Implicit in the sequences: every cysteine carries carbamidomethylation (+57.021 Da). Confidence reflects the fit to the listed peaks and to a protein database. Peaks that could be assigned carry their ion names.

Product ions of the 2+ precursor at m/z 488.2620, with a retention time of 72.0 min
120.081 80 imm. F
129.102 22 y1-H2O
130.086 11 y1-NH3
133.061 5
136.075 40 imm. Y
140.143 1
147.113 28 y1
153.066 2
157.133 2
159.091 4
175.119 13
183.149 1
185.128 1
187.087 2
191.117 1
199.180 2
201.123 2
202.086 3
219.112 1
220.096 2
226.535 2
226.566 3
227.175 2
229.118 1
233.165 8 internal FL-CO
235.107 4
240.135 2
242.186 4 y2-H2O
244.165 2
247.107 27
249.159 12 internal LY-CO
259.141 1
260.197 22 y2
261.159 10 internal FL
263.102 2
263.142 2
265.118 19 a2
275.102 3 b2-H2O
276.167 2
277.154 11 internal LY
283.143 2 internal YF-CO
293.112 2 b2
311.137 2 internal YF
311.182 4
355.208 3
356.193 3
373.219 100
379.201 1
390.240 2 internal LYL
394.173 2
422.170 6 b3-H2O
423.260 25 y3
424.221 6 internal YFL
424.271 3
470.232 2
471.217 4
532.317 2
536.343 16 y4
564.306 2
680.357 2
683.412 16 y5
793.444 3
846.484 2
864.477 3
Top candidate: EYFLYLK (prob. 99%)
Modified residues: none
Molecular formula: C50H70N8O12
Precursor mass error: -1.9 ppm
Intensity explained: 60%
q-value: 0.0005
Protein's organism: Fervidobacterium pennivorans
Neutral mass: 974.509 Da
Stretches of unproven order: E1-Y2

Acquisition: The sample derives from Fervidobacterium pennivorans DSM 9078. The sample: strain: DSM 9078; genome: CP003260. The digest was prepared with trypsin. The instrument in this experiment was Orbitrap Exploris 480.